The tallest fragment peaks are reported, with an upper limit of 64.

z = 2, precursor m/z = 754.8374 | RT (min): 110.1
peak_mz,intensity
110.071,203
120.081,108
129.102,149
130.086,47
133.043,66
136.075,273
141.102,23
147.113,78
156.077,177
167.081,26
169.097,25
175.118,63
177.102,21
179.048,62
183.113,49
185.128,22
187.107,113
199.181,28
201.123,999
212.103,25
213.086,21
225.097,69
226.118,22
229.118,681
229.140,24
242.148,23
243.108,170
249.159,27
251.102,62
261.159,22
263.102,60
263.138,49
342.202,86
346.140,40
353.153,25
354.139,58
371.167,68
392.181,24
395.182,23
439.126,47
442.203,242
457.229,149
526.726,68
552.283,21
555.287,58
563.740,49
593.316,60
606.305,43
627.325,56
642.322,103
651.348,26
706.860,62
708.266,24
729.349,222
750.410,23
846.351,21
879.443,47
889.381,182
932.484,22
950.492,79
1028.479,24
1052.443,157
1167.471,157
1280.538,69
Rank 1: DILDYC[+57.0215]SSIAQSH
ID confidence: 0.99
Mods: carbamidomethylation on C6
Formula: C63H97N17O24S
Monoisotopic mass: 1507.6613 Da
Bond coverage: 11 of 12
Protein: Exocyst complex component 1 (EXOC1, Q9NV70)
Location: 882-894
Taxon: Homo sapiens
Observed mass: 1507.660 Da
Fragment matches:
ion	m/z
imm(H)	110.071
imm(C(cam))	133.043
imm(Y)	136.075
y(1)	156.077
internal IA	185.128
a(2)	201.123
y(2)-18	225.097
b(2)	229.118
y(2)	243.108
b(3)	342.202
y(3)-18	353.153
y(3)-17	354.139
y(3)	371.167
internal LDY	392.181
internal DYC[+57.0215]	439.126
y(4)	442.203
b(4)	457.229
y(9)^2+	526.726
y(5)	555.287
y(6)	642.322
y(7)	729.349
y(8)	889.381
y(9)	1052.443
y(10)	1167.471

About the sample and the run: Sample source (organism): Homo sapiens. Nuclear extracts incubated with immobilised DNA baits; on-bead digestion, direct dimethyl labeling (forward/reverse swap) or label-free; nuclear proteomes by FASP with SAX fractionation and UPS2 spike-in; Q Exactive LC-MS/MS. Sample details: strain: K562; treatment: none (nuclear proteome); extract: nuclear extract, FASP digest; method: label-free, SAX fractionation; fraction: SAX pH 6. Peptide fragmentation: HCD.